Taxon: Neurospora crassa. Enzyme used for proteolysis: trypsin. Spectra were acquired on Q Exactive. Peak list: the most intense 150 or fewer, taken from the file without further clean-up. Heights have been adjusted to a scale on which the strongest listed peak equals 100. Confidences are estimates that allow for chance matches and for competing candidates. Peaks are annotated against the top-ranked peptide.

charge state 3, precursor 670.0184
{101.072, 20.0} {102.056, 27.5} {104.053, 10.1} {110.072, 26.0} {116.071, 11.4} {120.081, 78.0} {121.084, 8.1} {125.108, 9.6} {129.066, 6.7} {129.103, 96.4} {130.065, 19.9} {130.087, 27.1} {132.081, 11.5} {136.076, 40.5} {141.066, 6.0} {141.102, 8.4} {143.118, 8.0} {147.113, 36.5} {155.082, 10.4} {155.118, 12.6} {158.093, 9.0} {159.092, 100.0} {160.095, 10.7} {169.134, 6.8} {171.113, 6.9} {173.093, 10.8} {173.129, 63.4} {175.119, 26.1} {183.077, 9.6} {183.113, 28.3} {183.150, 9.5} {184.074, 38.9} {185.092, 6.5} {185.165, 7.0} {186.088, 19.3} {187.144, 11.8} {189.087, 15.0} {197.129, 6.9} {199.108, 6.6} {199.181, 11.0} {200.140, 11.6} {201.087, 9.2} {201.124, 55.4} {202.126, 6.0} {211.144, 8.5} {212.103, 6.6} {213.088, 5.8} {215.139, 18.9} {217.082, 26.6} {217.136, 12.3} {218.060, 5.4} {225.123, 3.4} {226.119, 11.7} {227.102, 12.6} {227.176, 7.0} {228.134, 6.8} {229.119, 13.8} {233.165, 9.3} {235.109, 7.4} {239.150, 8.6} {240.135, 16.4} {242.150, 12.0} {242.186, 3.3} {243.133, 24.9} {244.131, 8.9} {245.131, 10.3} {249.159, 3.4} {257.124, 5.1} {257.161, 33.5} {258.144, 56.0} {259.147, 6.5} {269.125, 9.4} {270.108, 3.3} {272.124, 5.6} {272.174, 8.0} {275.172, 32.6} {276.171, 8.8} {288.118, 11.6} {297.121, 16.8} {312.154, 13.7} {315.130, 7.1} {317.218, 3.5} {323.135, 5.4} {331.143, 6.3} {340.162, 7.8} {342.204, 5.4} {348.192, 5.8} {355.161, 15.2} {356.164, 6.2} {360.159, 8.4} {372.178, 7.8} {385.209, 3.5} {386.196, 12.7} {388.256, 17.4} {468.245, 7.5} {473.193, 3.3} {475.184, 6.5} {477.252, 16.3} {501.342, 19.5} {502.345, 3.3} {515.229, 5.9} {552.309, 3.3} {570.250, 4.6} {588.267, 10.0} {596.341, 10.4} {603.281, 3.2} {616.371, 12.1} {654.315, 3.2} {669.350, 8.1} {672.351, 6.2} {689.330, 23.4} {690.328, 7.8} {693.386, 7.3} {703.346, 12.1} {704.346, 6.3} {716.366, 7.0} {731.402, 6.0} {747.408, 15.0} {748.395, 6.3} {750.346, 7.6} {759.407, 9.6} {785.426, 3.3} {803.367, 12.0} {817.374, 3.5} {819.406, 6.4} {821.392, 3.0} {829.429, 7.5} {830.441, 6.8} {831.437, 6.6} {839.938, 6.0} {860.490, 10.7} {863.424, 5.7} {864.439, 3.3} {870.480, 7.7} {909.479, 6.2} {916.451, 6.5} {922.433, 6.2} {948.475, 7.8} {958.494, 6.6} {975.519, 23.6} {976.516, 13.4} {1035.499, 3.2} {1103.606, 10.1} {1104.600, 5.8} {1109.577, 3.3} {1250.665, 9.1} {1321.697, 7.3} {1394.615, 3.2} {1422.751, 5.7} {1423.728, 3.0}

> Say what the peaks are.
  147.113 y1
  275.172 y2
  388.256 y3
  501.342 y4
  616.371 y5
  747.408 y6
  860.490 y7
  975.519 y8
  1103.606 y9
  552.309 y9++
  1422.751 y12
  839.938 y15++
  201.124 b2
  129.103 y1-H2O
  130.087 y1-NH3
  257.161 y2-H2O
  258.144 y2-NH3
  958.494 y8-NH3
  183.113 b2-H2O
  312.154 b3-H2O
  173.129 a2
  226.119 int(ATA-H2O)
  244.131 int(ATA)
  257.124 int(ANA)
  270.108 int(SEA-H2O)
  288.118 int(SEA)
  297.121 int(EAN-H2O)
  315.130 int(EAN)
  342.204 int(DLI)
  360.159 int(DLM)
  475.184 int(DLMD)
  101.072 immonium Q
  102.056 immonium E
  104.053 immonium M
  120.081 immonium F
  121.084 immonium F 13C
  202.126 b2 13C
  259.147 y2-NH3 13C
  502.345 y4 13C
  976.516 y8 13C
  1104.600 y9 13C

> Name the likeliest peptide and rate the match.
LSEANATAFKDLMDLIQK - firm, 99%

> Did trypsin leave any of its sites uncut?
Cleavage was missed after K10, for a total of 1.